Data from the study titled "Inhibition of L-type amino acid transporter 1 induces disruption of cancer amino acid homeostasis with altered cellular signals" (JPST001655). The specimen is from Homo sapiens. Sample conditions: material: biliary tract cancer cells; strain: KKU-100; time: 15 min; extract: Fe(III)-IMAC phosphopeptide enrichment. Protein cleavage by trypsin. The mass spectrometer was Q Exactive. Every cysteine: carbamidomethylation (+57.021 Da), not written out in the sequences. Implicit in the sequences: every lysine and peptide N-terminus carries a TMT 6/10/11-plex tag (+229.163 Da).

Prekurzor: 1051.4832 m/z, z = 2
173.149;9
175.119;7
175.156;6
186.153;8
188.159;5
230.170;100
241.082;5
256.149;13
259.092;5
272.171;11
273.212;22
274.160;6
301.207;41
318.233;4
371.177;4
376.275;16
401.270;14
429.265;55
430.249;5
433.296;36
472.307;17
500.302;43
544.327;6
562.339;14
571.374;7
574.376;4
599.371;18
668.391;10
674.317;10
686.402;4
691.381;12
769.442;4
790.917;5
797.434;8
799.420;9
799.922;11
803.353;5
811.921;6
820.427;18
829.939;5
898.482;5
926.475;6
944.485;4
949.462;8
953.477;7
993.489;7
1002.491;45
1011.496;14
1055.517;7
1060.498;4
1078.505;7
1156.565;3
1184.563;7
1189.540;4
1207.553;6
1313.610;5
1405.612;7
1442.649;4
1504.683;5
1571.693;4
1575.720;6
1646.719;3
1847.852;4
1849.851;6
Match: AQAVS[+79.9663]EEEEEEEGK (99%)
Elemental formula: C78[13C]8H139N18[15N]2O38P; Calculated monoisotopic mass: 2100.9506 Da; Mass error: +0.6 ppm; Matched intensity: 75%; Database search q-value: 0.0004; From protein: ATP-dependent RNA helicase DDX24 (DDX24, Q9GZR7); Observed mass: 2100.952 Da
Marked peaks:
376.275 → y1
433.296 → y2
562.339 → y3
691.381 → y4
820.427 → y5
949.462 → y6
1078.505 → y7
1207.553 → y8
301.207 → b1
429.265 → b2
500.302 → b3
599.371 → b4
544.327 → y3-H2O
1060.498 → y7-H2O
1189.540 → y8-H2O
1405.612 → y10-H3PO4
1504.683 → y11-H3PO4
1575.720 → y12-H3PO4
668.391 → b5-H3PO4
797.434 → b6-H3PO4
926.475 → b7-H3PO4
1055.517 → b8-H3PO4
1184.563 → b9-H3PO4
1313.610 → b10-H3PO4
1442.649 → b11-H3PO4
1571.693 → b12-H3PO4
273.212 → a1
401.270 → a2
472.307 → a3
571.374 → a4
1002.491 → p-H3PO4^2
241.082 → internal EE-H2O
259.092 → internal EE
230.170 → intact tag